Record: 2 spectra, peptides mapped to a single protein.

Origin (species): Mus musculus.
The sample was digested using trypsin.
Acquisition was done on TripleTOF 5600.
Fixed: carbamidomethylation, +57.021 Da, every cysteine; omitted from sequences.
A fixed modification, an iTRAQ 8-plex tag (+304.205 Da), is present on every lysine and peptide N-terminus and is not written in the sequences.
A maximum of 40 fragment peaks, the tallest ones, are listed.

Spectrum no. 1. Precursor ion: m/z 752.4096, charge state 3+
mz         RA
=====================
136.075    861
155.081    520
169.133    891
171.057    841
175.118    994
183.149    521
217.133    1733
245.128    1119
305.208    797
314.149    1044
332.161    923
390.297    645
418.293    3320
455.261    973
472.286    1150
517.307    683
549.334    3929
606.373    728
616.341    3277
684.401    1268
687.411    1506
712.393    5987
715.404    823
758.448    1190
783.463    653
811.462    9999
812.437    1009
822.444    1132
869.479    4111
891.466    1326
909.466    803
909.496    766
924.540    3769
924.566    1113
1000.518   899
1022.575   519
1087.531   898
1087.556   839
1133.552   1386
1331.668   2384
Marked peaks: imm Y = 136.075; int(GP) = 155.081; y1 = 175.118; int(PF-CO) = 217.133; int(PF) = 245.128; whole tag = 305.208; int(PFS-H2O) = 314.149; int(PFS) = 332.161; a1 = 390.297; b1 = 418.293; y4-NH3 = 455.261; y4 = 472.286; b2 = 549.334; y6 = 616.341; a3 = 684.401; b3 = 712.393; y7 = 715.404; b4 = 811.462; y9 = 869.479; b5 = 924.540; y10 = 1000.518; y11 = 1087.556; y13 = 1331.668
Suggested sequence: IMYVLPFSMGPVGSPLSR [confident]

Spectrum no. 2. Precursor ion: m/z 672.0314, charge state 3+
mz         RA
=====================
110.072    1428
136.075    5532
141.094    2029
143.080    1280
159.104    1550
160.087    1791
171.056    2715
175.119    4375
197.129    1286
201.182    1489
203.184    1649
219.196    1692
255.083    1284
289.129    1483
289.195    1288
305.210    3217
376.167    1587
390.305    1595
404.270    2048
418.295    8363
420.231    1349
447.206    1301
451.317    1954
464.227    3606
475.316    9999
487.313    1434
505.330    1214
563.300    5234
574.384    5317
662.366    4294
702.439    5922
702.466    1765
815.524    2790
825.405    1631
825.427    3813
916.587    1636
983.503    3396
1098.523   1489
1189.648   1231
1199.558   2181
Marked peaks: imm Y = 136.075; y1 = 175.119; y2-NH3 = 289.129; whole tag = 305.210; y3-NH3 = 376.167; a1 = 390.305; b1 = 418.295; y4-NH3 = 447.206; y4 = 464.227; b2 = 475.316; y5 = 563.300; b3 = 574.384; y6 = 662.366; b4 = 702.439; b5 = 815.524; y7 = 825.427; b6 = 916.587; y9 = 983.503; y10 = 1098.523; y11 = 1199.558
Suggested sequence: IGVQLTDSAYVVASMR [confident]

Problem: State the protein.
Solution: Phosphoenolpyruvate carboxykinase [GTP], mitochondrial (Pck2, Q8BH04).

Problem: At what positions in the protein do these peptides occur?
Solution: IMYVLPFSMGPVGSPLSR (156-173), IGVQLTDSAYVVASMR (174-189).

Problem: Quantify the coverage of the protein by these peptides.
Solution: covered=34; length=640 residues; coverage=5%